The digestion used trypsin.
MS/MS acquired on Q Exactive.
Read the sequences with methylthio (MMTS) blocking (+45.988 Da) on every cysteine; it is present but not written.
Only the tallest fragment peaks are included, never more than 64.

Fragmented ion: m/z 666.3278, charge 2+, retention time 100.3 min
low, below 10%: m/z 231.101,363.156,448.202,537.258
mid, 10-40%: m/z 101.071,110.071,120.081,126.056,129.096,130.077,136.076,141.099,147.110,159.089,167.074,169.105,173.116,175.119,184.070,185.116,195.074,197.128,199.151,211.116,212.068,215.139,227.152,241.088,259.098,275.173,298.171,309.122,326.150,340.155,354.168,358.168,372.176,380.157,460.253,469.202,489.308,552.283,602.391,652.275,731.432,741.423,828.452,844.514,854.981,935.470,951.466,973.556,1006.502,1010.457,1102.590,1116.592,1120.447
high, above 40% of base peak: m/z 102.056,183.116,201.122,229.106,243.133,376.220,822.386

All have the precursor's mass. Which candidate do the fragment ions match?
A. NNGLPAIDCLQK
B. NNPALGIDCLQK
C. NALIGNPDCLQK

Best fit: B
The b and y ions that match come to 5 for A, 9 for B and 4 for C.

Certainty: 0.99
Interpreted peaks: 101.07 imm Q; 147.11 y(1); 212.07 b(2)-NH3; 275.17 y(2); 309.12 b(3)-NH3; 326.15 b(3); 380.16 b(4)-NH3; 537.26 y(4); 552.28 y(10)++; 652.28 y(5); 822.39 y(7); 935.47 y(8); 1006.50 y(9)